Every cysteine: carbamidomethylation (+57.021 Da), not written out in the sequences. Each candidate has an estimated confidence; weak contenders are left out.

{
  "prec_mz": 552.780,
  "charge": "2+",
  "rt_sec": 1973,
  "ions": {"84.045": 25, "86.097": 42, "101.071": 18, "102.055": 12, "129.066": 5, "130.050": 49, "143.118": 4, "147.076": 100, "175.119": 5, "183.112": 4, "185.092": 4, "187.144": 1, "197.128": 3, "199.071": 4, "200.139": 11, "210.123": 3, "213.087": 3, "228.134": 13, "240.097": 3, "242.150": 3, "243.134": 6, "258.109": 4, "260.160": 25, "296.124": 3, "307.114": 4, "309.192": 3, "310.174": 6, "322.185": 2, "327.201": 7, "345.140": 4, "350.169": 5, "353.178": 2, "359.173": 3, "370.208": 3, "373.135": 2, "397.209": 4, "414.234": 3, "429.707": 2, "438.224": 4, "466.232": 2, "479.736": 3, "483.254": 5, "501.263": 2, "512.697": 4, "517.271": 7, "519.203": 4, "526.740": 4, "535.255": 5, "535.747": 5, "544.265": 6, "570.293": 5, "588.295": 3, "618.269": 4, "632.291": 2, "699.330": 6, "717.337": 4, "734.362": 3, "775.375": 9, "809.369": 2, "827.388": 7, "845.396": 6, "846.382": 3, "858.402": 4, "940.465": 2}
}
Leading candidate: QVVSSSEQLQ
Confidence in the match: near certain
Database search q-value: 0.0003
Observed mass: 1103.545 Da
Cleavage: one end was not made by the enzyme
Stretches of unproven order: Q1-V2
Ions assigned: imm(E-H2O) (84.045), imm(L/I) (86.097), a(1) (101.071), imm(E) (102.055), y(1)-H2O (129.066), y(1)-NH3 (130.050), y(1) (147.076), a(2) (200.139), b(2)-H2O (210.123), b(2) (228.134), EQ-H2O internal (240.097), y(2)-H2O (242.150), y(2)-NH3 (243.134), EQ internal (258.109), y(2) (260.160), b(3)-H2O (309.192), b(3)-NH3 (310.174), b(3) (327.201), SEQ internal (345.140), y(3)-H2O (370.208), b(4)-NH3 (397.209), b(4) (414.234), b(5)-H2O (483.254), b(5) (501.263), precursor-NH3^2 (544.265), b(6)-H2O (570.293), b(6) (588.295), b(7)-H2O (699.330), b(7) (717.337), b(8)-H2O (827.388), b(8) (845.396), b(9)-H2O (940.465)

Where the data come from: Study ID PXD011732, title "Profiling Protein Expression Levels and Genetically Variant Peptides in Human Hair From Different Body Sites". The sample material stems from Homo sapiens. Proteins were subjected to digestion with trypsin. For these measurements the instrument was Q Exactive and fragmentation was done by HCD.